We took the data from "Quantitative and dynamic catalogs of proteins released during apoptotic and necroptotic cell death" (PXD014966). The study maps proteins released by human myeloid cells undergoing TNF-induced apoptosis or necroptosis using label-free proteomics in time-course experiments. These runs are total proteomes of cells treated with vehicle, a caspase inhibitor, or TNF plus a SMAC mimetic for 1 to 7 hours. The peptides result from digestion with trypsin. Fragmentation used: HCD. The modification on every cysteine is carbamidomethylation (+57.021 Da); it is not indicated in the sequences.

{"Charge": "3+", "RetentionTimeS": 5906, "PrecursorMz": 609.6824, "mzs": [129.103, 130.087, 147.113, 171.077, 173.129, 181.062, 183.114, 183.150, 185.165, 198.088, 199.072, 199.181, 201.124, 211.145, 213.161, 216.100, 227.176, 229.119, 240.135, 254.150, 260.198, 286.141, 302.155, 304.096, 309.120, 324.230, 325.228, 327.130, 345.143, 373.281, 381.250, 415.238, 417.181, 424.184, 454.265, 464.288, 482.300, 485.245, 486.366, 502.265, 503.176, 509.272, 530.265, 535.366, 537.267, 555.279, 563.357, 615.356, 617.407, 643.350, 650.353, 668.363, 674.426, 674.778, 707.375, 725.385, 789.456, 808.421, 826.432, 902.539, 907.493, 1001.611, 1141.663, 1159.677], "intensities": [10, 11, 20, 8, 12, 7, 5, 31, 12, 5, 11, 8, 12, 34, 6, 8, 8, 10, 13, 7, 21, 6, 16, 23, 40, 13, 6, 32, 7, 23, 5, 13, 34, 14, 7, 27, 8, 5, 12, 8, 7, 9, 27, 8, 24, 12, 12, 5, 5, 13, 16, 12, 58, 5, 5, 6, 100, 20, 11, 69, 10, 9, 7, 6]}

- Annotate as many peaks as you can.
  147.11 -> y1 +K | 260.20 -> y2 +L | 373.28 -> y3 +L | 486.37 -> y4 +L | 617.41 -> y5 +M | 674.43 -> y6 +G | 789.46 -> y7 +D | 902.54 -> y8 +I | 1001.61 -> y9 +V | 1159.68 -> y11 +GT | 345.14 -> b3 +ESQ | 555.28 -> b5 +PL | 668.36 -> b6 +L | 725.39 -> b7 +G | 826.43 -> b8 +T | 129.10 -> y1-H2O | 130.09 -> y1-NH3 | 1141.66 -> y11-H2O | 199.07 -> b2-H2O | 327.13 -> b3-H2O | 424.18 -> b4-H2O | 537.27 -> b5-H2O | 650.35 -> b6-H2O | 707.38 -> b7-H2O | 808.42 -> b8-H2O | 907.49 -> b9-H2O | 173.13 -> int. TV-CO | 183.11 -> int. TV-H2O | 183.15 -> int. PL-CO | 185.17 -> int. VI-CO | 198.09 -> int. SQ-H2O | 199.18 -> int. LL-CO | 201.12 -> int. TV | 211.15 -> int. PL | 213.16 -> int. VI | 216.10 -> int. SQ | 227.18 -> int. LL | 229.12 -> int. ID | 286.14 -> int. IDG | 302.16 -> int. GML | 304.10 -> int. DGM | 324.23 -> int. PLL | 381.25 -> int. PLLG | 415.24 -> int. GMLL | 417.18 -> int. IDGM | 482.30 -> int. PLLGT

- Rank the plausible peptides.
  ESQPLLGTVIDGMLLLK
Posterior probability: 0.99
Lower-ranked matches: none

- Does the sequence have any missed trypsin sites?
  Zero.

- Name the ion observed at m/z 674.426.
  The peak at m/z 674.426 comes from y6, that is, the last 6 residues (GMLLLK), charge 1+.

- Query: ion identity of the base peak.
  Ion y7 is the peak at m/z 789.456: the last 7 residues (DGMLLLK), charge 1+.